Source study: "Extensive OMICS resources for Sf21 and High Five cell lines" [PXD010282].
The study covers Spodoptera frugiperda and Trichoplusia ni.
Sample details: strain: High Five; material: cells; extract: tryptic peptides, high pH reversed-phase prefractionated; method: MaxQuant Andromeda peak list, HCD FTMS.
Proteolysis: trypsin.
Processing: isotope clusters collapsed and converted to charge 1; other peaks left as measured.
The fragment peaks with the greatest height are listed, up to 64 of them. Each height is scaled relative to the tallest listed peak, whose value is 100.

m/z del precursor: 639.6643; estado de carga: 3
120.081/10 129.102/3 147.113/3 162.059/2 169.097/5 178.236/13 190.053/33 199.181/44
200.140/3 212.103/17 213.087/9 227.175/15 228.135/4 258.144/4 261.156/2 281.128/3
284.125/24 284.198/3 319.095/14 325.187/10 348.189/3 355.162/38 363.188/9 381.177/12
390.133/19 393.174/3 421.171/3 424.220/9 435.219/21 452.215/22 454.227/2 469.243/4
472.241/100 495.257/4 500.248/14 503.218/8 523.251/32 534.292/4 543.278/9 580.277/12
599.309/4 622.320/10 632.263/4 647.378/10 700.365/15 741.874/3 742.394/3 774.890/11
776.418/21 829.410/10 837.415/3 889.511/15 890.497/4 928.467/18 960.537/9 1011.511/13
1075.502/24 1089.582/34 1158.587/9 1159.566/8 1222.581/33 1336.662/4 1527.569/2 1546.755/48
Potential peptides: {"LLGSPNLFM[Oxidation]VETVHSEK": "99%"}
Modifications: oxidation on M9
Elemental formula: C85H137N21O27S
Monoisotopic mass: 1915.9713 Da
Precursor mass error: -0.1 ppm
Explained intensity: 32%
Cleavages seen: 12 of 16
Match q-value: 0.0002
From protein: Pyridoxal phosphate homeostasis protein (LOC113494698, A0A7E5VKU6)
Residues: 102-118
Organism: Trichoplusia ni
Observed mass: 1915.971 Da
Interpreted peaks: immonium F (120.08); y1-H2O (129.10); y1 (147.11); a2 (199.18); b2 (227.18); y2-H2O (258.14); b3 (284.20); internal PNL (325.19); y3 (363.19); y4 (500.25); y5 (599.31); y6 (700.37); y7 (829.41); y8 (928.47); y9-CH4SO (1011.51); y9 (1075.50); y10 (1222.58); y13 (1546.76)